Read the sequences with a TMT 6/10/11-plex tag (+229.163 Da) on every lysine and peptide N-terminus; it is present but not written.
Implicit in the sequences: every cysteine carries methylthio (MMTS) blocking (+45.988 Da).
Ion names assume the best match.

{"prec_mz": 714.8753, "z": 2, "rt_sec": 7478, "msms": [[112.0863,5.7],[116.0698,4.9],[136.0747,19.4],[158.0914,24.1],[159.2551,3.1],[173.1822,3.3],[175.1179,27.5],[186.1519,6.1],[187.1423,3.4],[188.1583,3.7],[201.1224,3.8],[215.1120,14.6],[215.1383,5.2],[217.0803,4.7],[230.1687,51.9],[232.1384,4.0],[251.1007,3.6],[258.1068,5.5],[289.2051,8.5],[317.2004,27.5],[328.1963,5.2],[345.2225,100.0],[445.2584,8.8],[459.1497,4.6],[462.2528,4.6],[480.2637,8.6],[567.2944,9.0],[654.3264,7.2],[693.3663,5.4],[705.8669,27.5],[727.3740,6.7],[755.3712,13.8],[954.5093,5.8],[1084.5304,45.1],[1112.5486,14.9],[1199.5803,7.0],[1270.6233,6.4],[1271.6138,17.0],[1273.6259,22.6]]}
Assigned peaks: 112.0863 (immonium R-NH3), 136.0747 (immonium Y), 158.0914 (y1-NH3+), 175.1179 (y1+), 187.1423 (TL-CO internal), 215.1120 (y2-NH3+), 215.1383 (TL internal), 217.0803 (TD internal), 230.1687 (tag ion), 232.1384 (y2+), 251.1007 (YS internal), 289.2051 (a1+), 317.2004 (b1+), 328.1963 (y3-NH3+), 345.2225 (y3+), 462.2528 (b2-H2O+), 480.2637 (b2+), 567.2944 (b3+), 654.3264 (b4+), 705.8669 (prec-H2O++), 727.3740 (a5+), 755.3712 (b5+), 1084.5304 (b8+), 1112.5486 (y10+)
Assignment: SYSSTLTDLGR
How sure: secure
Molecular formula: C58[13C]4H102N15[15N]O22 | Error: -6.9 ppm | Share of listed intensity explained: 80% | Precursor neutral mass: 1427.736 Da | Residues whose order the peaks leave open: L6-D8

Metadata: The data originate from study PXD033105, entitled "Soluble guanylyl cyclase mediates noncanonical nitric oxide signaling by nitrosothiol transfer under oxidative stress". Species in the dataset: Mus musculus and Rattus norvegicus. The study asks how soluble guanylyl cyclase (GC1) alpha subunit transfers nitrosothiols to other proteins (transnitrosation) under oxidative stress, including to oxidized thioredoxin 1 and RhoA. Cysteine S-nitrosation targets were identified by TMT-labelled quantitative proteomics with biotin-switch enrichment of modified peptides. The protease used was trypsin. Recorded on Q Exactive HF.